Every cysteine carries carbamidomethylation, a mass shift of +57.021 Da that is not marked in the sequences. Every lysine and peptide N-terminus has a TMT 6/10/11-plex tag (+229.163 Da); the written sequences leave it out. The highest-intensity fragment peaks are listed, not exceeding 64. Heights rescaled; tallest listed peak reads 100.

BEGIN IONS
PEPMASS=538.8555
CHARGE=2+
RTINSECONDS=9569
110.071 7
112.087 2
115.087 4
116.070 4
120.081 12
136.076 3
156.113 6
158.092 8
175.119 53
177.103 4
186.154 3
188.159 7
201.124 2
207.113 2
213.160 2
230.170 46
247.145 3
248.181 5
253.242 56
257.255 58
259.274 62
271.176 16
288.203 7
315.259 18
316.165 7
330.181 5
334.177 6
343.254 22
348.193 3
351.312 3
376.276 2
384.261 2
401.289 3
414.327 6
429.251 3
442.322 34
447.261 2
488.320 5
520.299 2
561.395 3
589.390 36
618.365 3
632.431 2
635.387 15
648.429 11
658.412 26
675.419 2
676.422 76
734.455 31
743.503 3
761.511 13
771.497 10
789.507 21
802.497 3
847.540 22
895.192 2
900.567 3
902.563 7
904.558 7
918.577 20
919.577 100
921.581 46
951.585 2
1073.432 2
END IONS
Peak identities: 175.12 [y1 +R], 288.20 [y2 +I], 401.29 [y3 +I], 488.32 [y4 +S], 635.39 [y5 +F], 734.46 [y6 +V], 343.25 [b1 +L], 442.32 [b2 +V], 589.39 [b3 +F], 676.42 [b4 +S], 789.51 [b5 +I], 158.09 [y1-NH3], 271.18 [y2-NH3], 384.26 [y3-NH3], 618.37 [y5-NH3], 658.41 [b4-H2O], 771.50 [b5-H2O], 315.26 [a1], 414.33 [a2], 561.40 [a3], 648.43 [a4], 761.51 [a5], 201.12 [int(SI)], 247.15 [int(VF)], 316.17 [int(VFS-H2O)], 330.18 [int(FSI-H2O)], 334.18 [int(VFS)], 348.19 [int(FSI)], 447.26 [int(VFSI)], 112.09 [Imm-R-NH3], 120.08 [Imm-F], 230.17 [tag ion]
Proposed peptide: LVFSIIR
Probability: 98%
Formula: C49[13C]4H90N11[15N]O11 | Monoisotopic mass: 1075.6957 Da | Precursor error: +0.7 ppm | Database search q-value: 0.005 | Precursor neutral mass: 1075.696 Da | Residues whose order the peaks leave open: none

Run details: The sample analysed here came from Mytilus galloprovincialis. Recorded for this sample: run type: fraction series; material: gills; mixed conditions: control, solvent control (acetone) and TDCPP 10 µg/L at 7 and 28 days; extract: high pH reversed-phase peptide fraction; fraction: fraction 8. The peptides result from digestion with trypsin. Tandem mass spectra were obtained on LTQ Orbitrap Elite.